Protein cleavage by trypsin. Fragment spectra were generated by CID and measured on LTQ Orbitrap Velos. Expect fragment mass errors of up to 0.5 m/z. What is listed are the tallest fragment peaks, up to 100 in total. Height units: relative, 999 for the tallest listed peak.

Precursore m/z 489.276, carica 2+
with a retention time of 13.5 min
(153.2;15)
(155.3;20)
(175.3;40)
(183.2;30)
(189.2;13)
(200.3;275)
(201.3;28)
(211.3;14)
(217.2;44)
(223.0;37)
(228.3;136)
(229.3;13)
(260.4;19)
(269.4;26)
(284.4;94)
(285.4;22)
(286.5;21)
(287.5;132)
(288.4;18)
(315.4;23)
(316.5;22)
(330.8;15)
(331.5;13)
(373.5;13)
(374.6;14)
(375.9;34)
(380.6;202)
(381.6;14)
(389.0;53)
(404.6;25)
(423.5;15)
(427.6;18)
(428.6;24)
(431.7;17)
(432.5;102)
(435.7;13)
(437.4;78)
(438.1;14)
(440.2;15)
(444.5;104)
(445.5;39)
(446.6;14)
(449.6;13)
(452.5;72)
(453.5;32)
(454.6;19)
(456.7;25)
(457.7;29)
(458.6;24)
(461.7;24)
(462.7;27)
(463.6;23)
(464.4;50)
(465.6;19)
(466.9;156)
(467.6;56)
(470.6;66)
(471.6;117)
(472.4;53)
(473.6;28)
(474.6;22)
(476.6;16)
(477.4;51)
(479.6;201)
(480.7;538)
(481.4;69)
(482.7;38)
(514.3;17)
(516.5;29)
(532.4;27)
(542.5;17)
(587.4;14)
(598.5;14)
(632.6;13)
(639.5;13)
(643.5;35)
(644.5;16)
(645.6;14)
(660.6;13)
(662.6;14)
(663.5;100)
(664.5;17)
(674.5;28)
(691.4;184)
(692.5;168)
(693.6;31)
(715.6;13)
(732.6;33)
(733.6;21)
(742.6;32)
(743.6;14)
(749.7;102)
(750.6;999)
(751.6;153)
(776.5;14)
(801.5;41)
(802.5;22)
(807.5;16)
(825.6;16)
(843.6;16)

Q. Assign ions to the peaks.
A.
a2	200.3
b2	228.3
y2-H2O	269.4
y2	287.5
b3	315.4
y6 2+	375.9
y7 2+	432.5
precursor-H2O 2+	480.7
y4	516.5
y5	663.5
y5 M+1	664.5
b6-NH3	674.5
b6	691.4
y6-H2O	732.6
y6	750.6
y6 M+1	751.6

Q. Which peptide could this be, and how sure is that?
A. {"NISFNDK(+6)K(+6)": "high"}

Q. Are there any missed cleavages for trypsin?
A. No.

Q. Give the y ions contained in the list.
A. y2, y4, y5, y6 and y7.